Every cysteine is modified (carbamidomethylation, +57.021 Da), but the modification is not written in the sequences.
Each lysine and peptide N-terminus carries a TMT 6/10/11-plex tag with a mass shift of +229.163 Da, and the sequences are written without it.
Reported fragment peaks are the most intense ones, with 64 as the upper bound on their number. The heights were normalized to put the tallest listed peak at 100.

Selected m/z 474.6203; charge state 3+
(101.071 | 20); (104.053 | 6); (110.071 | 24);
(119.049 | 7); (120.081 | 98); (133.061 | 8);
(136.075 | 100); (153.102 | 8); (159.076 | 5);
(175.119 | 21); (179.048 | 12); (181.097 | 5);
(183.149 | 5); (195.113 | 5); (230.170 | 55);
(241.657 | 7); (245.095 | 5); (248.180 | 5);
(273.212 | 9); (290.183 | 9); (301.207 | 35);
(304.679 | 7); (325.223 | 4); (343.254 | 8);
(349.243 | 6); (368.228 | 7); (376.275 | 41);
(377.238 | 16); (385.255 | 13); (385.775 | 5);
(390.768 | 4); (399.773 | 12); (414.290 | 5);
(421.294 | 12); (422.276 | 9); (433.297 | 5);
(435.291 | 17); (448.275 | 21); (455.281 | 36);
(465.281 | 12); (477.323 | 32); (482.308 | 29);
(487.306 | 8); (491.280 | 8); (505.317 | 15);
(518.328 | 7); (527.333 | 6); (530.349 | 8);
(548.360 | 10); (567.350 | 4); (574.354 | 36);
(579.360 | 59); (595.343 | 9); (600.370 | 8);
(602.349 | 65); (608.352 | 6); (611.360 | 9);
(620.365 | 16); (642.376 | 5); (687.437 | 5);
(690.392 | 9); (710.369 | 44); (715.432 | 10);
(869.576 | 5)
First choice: APGFLQPPPLR, probability 0.99
Elemental formula: C65[13C]4H109N16[15N]O15 | Calculated mass: 1420.8394 Da | Bonds covered: 8 of 10 | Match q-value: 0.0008 | Protein match: Polyadenylate-binding protein-interacting protein 1 (Paip1, F6Y616) | Protein positions: 55-65 | Organism: Mus musculus | Order taken from the database: P2-G3, P9-L10
Annotated peaks:
175.12 → y1
385.26 → y3
482.31 → y4
241.66 → y4++
579.36 → y5
290.18 → y5++
301.21 → b1
455.28 → b3
602.35 → b4
715.43 → b5
368.23 → y3-NH3
465.28 → y4-NH3
690.39 → y6-NH3
273.21 → a1
574.35 → a4
687.44 → a5
101.07 → imm(Q)
120.08 → imm(F)
230.17 → tag ion

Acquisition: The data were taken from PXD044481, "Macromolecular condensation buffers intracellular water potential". This sample is of Mus musculus origin. The sample: material: primary lung fibroblasts; tmt channels: control, hypoosmotic, hyperosmotic, low temperature, high temperature (duplicates) mixed in one run. Protease: trypsin. Setup: Q Exactive, HCD.